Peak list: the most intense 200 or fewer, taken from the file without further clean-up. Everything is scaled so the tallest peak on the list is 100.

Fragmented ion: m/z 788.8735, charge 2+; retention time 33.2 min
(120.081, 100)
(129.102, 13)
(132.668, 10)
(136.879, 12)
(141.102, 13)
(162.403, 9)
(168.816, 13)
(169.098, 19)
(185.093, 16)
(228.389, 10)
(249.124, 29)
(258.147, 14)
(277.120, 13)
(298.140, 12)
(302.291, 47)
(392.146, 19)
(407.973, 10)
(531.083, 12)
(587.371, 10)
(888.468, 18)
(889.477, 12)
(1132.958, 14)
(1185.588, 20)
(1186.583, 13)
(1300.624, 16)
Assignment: FEDPAEGEDVLVEK
P(correct): 90%
PTMs: none; Chemical formula: C69H105N15O27; Monoisotopic mass: 1575.7304 Da; Error: +1.3 ppm; Intensity explained: 68%; Backbone bonds with an ion: 4 of 13; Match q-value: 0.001; Measured neutral mass: 1575.732 Da
Peak annotations:
imm F: 120.081
y1-H2O: 129.102
internal PA-CO: 141.102
internal PA: 169.098
a2: 249.124
y2-H2O: 258.147
b2: 277.120
internal PAE: 298.140
b3: 392.146
y5: 587.371
y8: 888.468
y8 isotope: 889.477
y11: 1185.588
y11 isotope: 1186.583
y12: 1300.624

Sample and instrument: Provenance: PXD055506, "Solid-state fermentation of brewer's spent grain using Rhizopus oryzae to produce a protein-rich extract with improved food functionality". The study's record names Hordeum vulgare and Rhizopus arrhizus. Sample conditions: treatment: solid-state fermentation with Rhizopus oryzae; material: brewer's spent grain. Digest: trypsin. Note that the data were acquired on Q Exactive HF with HCD fragmentation.